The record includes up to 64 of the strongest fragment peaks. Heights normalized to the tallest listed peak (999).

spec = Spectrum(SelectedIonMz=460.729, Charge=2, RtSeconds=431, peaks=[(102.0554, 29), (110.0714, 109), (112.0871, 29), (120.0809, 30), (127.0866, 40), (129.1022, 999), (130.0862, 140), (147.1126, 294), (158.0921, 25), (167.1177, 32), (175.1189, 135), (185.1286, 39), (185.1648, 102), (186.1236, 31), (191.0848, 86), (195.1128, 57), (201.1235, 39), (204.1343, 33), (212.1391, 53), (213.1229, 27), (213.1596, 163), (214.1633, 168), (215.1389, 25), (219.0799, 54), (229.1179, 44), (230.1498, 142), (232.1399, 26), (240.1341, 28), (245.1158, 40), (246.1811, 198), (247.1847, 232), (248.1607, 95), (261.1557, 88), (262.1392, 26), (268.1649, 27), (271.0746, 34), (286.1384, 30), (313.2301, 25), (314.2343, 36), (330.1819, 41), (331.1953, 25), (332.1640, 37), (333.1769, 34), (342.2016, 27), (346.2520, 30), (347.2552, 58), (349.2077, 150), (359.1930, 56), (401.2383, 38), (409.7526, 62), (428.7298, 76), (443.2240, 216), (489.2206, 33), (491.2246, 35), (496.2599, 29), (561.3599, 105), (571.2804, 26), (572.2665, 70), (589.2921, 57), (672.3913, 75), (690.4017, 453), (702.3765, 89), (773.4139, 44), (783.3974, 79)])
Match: M[Oxidation]AIQQADK
Estimated confidence: very strong, 99%
Modified residues: oxidation on M1 | Elemental formula: C37H65N11O14S | Calculated mass: 919.4433 Da | Intensity explained: 40% | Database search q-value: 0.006 | Source protein: N-alpha-acetyltransferase 25, NatB auxiliary subunit (NAA25, Q14CX7) | Protein's organism: Homo sapiens | Measured neutral mass: 919.443 Da | Residues the ladder does not order: none
Peak identities: y1 (147.11); y2 (262.14); y3 (333.18); y5 (589.29); y6 (702.38); y7 (773.41); b2 (219.08); b3 (332.16); y1-H2O (129.10); y1-NH3 (130.09); y2-NH3 (245.12); y4-H2O (443.22); y5-H2O (571.28); y5-NH3 (572.27); b3-CH4SO (268.16); a2 (191.08); prec-CH4SO++ (428.73)
Likely interfering peptide: TKEVITTK, charge 2, m/z 460.28; its peaks: b2 (230.15); y2 (248.16); y3 (349.21); b3 (359.19); y5 (561.36); b6 (672.39); y6 (690.40)

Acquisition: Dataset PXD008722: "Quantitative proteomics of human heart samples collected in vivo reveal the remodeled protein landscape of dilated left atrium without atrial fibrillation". Organism of origin: Homo sapiens. Sample details: material: right atrium biopsy; clinical group: mitral valve regurgitation; fraction: 1. The peptides come from proteins digested with trypsin. Spectra from Q Exactive, fragmentation method HCD.